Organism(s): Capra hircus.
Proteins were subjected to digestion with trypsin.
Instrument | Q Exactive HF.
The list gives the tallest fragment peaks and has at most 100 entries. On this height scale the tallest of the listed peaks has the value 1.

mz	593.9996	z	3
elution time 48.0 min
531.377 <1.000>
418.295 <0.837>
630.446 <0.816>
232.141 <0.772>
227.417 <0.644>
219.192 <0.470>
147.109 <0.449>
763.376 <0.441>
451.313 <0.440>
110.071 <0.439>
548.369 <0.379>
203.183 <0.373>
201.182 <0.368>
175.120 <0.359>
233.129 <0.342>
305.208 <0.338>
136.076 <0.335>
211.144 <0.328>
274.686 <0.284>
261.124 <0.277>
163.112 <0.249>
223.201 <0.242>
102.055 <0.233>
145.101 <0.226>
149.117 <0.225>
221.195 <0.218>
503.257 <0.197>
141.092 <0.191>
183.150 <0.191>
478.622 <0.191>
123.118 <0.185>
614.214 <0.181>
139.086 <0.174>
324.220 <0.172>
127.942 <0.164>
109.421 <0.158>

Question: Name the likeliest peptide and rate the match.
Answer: [iTRAQ8plex]-LLVVSSNPYVGDGR, confident

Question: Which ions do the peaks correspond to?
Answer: 175.120 y1, 232.141 y2, 503.257 y5, 763.376 y7, 418.295 b1, 531.377 b2, 630.446 b3, 136.076 imm Y